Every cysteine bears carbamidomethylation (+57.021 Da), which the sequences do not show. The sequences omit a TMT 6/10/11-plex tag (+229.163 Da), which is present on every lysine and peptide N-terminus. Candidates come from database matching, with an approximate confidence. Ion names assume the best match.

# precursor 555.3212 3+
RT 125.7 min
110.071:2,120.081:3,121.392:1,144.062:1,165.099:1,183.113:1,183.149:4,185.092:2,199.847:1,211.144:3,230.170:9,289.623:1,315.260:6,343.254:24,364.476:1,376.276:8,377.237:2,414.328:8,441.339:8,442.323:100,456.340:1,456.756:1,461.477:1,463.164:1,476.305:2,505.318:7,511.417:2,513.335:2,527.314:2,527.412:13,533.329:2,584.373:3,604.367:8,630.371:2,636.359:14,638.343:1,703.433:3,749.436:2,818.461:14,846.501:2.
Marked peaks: y1 = 376.276 | y2 = 505.318 | y3 = 636.359 | y4 = 749.436 | y5 = 846.501 | b1 = 377.237 | b2 = 476.305 | b3 = 533.329 | b4 = 604.367 | b5 = 703.433 | b6 = 818.461 | immonium F = 120.081 | tag ion = 230.170
Candidate sequences: {"FVGAVDPIMEK": "99%"}
Mods: only the fixed ones
Chemical formula: C71[13C]8H128N14[15N]2O20S
Monoisotopic mass: 1662.9421 Da
Error: -0.2 ppm
Intensity explained: 28%
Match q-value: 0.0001
From protein: Argininosuccinate lyase (ASL, A0ABI7XXS6)
Residues: 13-23
Precursor neutral mass: 1662.942 Da

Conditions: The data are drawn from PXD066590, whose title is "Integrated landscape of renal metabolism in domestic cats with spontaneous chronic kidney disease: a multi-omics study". Species of origin: Felis catus. Recorded for this sample: material: kidney medulla. Proteins were subjected to digestion with trypsin. Note that the instrument was Orbitrap Fusion Lumos.